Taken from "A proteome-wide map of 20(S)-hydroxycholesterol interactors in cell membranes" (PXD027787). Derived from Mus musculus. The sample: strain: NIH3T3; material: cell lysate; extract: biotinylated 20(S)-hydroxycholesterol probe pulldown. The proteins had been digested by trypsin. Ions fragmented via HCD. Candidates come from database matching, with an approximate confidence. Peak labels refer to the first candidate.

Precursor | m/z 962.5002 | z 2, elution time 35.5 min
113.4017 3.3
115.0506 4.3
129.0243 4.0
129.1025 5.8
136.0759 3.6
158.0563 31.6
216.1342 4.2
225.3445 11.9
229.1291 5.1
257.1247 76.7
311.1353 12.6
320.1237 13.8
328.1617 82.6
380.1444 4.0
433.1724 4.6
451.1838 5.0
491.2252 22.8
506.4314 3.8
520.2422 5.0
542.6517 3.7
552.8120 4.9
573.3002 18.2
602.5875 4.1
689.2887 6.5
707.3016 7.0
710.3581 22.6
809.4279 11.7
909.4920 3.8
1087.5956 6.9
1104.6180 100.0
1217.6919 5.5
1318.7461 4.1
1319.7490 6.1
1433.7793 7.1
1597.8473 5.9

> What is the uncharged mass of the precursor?
1922.986 Da, i.e. (m/z − 1.00728) × 2.

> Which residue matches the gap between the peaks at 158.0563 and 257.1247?
Difference 99.0684, in line with valine (V) (residue mass 99.0684).

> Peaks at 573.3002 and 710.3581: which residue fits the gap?
Peak-to-peak difference 137.0579; matches histidine (H), residue mass 137.0589.

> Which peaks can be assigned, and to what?
573.3002 -> y6, 710.3581 -> y7, 809.4279 -> y8, 1104.6180 -> y11, 552.8120 -> y11 2+, 1217.6919 -> y12, 1318.7461 -> y13, 1433.7793 -> y14, 158.0563 -> b1, 257.1247 -> b2, 328.1617 -> b3, 491.2252 -> b4, 707.3016 -> b6, 129.1025 -> y1-H2O, 1087.5956 -> y11-NH3, 311.1353 -> b3-NH3, 689.2887 -> b6-H2O, 229.1291 -> a2, 380.1444 -> int YDT, 451.1838 -> int AYDT, 136.0759 -> imm. Y, 1319.7490 -> y13 M+1

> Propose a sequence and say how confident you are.
1. (+43.01)-NVAYDTLPVVVHGNGPTK (fairly high, 90%)